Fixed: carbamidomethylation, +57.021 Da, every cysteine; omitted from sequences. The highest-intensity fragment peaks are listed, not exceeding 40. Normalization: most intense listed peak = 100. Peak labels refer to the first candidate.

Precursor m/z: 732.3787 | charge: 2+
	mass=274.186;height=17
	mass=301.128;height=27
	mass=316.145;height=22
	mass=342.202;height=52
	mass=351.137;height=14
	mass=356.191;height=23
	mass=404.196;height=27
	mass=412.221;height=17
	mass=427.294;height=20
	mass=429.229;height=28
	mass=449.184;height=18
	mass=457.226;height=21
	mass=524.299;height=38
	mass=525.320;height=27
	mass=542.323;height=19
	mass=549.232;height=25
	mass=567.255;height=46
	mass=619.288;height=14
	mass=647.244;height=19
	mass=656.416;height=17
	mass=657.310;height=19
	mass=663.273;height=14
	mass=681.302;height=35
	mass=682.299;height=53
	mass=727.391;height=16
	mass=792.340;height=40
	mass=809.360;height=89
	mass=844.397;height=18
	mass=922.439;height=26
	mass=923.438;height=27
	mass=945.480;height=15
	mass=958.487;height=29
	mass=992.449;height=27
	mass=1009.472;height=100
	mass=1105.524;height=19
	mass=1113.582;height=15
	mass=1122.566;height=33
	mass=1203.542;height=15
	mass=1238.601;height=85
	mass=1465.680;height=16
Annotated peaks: 301.13 = YH internal, 342.20 = b3, 356.19 = IQN internal, 404.20 = y3, 524.30 = b5-H2O, 542.32 = b5, 567.26 = y4, 619.29 = y10 2+, 681.30 = y5, 792.34 = y6-NH3, 809.36 = y6, 922.44 = y7, 923.44 = y7 iso1, 992.45 = y8-NH3, 1009.47 = y8, 1105.52 = y9-NH3, 1122.57 = y9
Putative IDs:
1) LIDLSIQNYHTF (99%)
Modifications: none; Formula: C68H102N16O20; Mass error: -1.9 ppm; Share of listed intensity explained: 54%; Bonds covered: 8 of 11; Organism: Homo sapiens; Precursor neutral mass: 1462.743 Da; Peptide ends: one end was not made by the enzyme; Order taken from the database: H10-F12

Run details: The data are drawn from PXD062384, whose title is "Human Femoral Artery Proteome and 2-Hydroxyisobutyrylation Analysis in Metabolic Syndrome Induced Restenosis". Species of origin: Homo sapiens. Proteins were proteolysed with trypsin. Data were collected on timsTOF Pro. The peak lists were processed by MaxQuant, which moves fragments of known charge to their 1+ m/z.